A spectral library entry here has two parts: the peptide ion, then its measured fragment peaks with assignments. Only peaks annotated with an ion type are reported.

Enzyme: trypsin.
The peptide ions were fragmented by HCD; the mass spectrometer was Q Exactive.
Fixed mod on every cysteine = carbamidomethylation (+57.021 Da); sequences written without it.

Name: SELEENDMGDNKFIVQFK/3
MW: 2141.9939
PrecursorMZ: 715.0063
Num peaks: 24
102.055 11 immonium E
120.081 15 immonium F
129.102 20 y1-18
130.086 10 y1-17
147.113 20 y1
189.087 89 a2
215.139 23 internal EL-28
217.082 100 b2
243.134 21 internal EL
294.181 35 y2
330.167 13 b3
404.228 9 y3-18
405.212 17 y3-17
422.241 19 y3
521.308 28 y4
634.396 17 y5
663.845 17 y11^2
778.382 16 y13^2
781.465 16 y6
833.891 8 y14-18^2
842.906 23 y14^2
907.423 28 y15^2
963.967 16 y16^2
1195.650 22 y10
P(correct): 99%

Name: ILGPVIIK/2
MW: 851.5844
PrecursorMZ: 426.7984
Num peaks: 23
127.088 3 internal GP-28
129.103 11 y1-18
130.086 6 y1-17
147.113 16 y1
155.081 11 internal GP
169.134 9 internal PV-28
197.129 9 internal PV
199.180 94 a2
227.176 22 b2
254.150 36 internal GPV
260.197 20 y2
284.198 3 b3
285.204 8 y5^2
310.213 9 internal PVI
367.234 47 internal LGPV
373.281 23 y3
452.323 30 a5
480.318 26 b5
565.410 3 a6
569.403 11 y5
593.405 6 b6
626.424 100 y6
739.507 47 y7
P(correct): 99%